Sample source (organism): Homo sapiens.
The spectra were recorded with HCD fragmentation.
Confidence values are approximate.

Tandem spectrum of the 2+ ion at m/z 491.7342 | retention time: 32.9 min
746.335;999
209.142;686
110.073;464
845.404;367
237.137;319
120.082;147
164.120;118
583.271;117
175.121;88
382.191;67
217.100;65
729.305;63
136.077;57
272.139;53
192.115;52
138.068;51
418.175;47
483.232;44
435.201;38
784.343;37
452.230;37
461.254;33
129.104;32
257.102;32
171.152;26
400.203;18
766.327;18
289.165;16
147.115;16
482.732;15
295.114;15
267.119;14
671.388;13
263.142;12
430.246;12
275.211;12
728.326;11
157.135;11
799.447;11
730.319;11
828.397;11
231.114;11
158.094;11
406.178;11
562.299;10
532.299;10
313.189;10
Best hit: HVYMYNR - secure, 99%
PTMs: none
Elemental formula: C44H63N13O11S
Bonds covered: 6 of 6
Precursor neutral mass: 981.454 Da
Stretches of unproven order: none
Annotated peaks:
746.335;999 y5
209.142;686 a2
110.073;464 immonium H
845.404;367 y6
237.137;319 b2
120.082;147 none
164.120;118 none
583.271;117 y4
175.121;88 y1
382.191;67 b3-H2O
217.100;65 none
729.305;63 y5-NH3
136.077;57 immonium Y
272.139;53 y2-NH3
192.115;52 none
138.068;51 none
418.175;47 none
483.232;44 none
435.201;38 y3-NH3
784.343;37 none
452.230;37 y3
461.254;33 none
129.104;32 none
257.102;32 none
171.152;26 none
400.203;18 b3
766.327;18 none
289.165;16 y2
147.115;16 none
482.732;15 parent-H2O++
295.114;15 int YM
267.119;14 int YM-CO
671.388;13 none
263.142;12 int VY
430.246;12 none
275.211;12 none
728.326;11 none
157.135;11 none
799.447;11 none
730.319;11 none
828.397;11 none
231.114;11 none
158.094;11 y1-NH3
406.178;11 none
562.299;10 none
532.299;10 none
313.189;10 none